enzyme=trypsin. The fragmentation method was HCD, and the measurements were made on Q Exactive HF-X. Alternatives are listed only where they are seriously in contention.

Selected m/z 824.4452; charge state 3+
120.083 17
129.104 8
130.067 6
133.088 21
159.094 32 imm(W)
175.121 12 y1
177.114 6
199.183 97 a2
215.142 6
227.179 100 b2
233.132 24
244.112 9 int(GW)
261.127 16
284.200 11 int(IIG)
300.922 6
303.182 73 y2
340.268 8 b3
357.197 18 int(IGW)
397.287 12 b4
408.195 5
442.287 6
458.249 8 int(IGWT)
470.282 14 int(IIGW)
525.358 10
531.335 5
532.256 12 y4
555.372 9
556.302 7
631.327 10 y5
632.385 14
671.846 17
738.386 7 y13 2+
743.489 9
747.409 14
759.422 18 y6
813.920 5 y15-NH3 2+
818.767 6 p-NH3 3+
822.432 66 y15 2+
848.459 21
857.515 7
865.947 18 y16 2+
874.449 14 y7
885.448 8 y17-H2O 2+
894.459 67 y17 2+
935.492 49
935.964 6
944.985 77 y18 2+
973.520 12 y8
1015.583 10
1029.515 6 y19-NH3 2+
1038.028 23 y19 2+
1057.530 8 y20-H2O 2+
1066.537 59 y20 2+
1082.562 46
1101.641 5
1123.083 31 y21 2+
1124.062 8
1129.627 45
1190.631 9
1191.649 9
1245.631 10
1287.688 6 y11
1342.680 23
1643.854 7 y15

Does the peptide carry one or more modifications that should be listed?
The answer is no.

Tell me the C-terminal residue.
That is arginine (R).

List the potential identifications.
- LIIGWTGSPASTSNLVDKVNDQR, confident

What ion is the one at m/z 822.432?
Assignment for m/z 822.432: y15 2+, i.e. the last 15 residues (PASTSNLVDKVNDQR), charge 2+.

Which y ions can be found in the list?
y1, y2, y4, y5, y6, y7, y8, y11, y13, y15, y16, y17, y18, y19, y20 and y21.

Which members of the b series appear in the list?
b2, b3 and b4.

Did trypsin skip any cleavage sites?
1, located after K18.